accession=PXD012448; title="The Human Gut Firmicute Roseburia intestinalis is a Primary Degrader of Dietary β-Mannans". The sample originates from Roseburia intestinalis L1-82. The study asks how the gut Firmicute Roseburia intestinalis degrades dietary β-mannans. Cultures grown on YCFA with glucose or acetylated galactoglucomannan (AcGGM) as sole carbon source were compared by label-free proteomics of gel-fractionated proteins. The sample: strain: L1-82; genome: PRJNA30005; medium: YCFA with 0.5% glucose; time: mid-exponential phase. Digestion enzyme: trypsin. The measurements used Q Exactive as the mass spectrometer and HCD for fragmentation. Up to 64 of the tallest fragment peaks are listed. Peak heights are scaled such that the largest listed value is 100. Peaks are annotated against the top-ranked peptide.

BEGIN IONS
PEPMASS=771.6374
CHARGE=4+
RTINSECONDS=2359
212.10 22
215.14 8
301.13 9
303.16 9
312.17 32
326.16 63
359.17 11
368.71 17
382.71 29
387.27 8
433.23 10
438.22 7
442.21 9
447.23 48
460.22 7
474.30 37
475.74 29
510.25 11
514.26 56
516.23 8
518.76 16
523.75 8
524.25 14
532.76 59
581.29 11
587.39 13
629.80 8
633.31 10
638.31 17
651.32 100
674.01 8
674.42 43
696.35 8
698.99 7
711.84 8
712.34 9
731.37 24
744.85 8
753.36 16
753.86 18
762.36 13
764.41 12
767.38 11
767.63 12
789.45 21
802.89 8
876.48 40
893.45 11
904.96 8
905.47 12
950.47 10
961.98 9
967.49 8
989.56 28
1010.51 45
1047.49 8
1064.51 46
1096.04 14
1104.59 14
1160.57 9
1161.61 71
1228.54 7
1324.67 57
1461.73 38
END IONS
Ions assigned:
387.27 y3 +LVR
474.30 y4 +S
587.39 y5 +L
674.42 y6 +S
789.45 y7 +D
876.48 y8 +S
989.56 y9 +L
1104.59 y10 +D
1161.61 y11 +G
1324.67 y12 +Y
1461.73 y13 +H
731.37 y13²⁺
904.96 y16²⁺ +FTV
961.98 y17²⁺ +N
1010.51 y18²⁺ +P
674.01 y18³⁺
1096.04 y20²⁺ +GN
1160.57 y21²⁺ +E
514.26 b4
651.32 b5 +H
326.16 b5²⁺
764.41 b6 +L
382.71 b6²⁺
893.45 b7 +E
447.23 b7²⁺
950.47 b8 +G
475.74 b8²⁺
1064.51 b9 +N
532.76 b9²⁺
581.29 b10²⁺ +P
638.31 b11²⁺ +N
711.84 b12²⁺ +F
762.36 b13²⁺ +T
698.99 b18³⁺
633.31 b5-H2O
438.22 b7-H2O²⁺
1047.49 b9-NH3
523.75 b9-H2O²⁺
524.25 b9-NH3²⁺
629.80 b11-NH3²⁺
753.36 b13-H2O²⁺
753.86 b13-NH3²⁺
802.89 b14-H2O²⁺
767.38 p-NH3⁴⁺
212.10 internal NP
301.13 internal HY
359.17 internal PNF
460.22 internal PNFT
696.35 internal PNFTVH
712.34 b12²⁺ 13C
767.63 p-NH3⁴⁺ 13C
905.47 y16²⁺ 13C
Proposed peptides:
1) ERIDHLEGNPNFTVHYGDLSDSLSLVR [0.98]
Monoisotopic mass: 3082.5108 Da; Precursor mass error: +3.1 ppm; Matched intensity: 89%; Protein's organism: Roseburia intestinalis; Residues the ladder does not order: E1-D4, L25-R27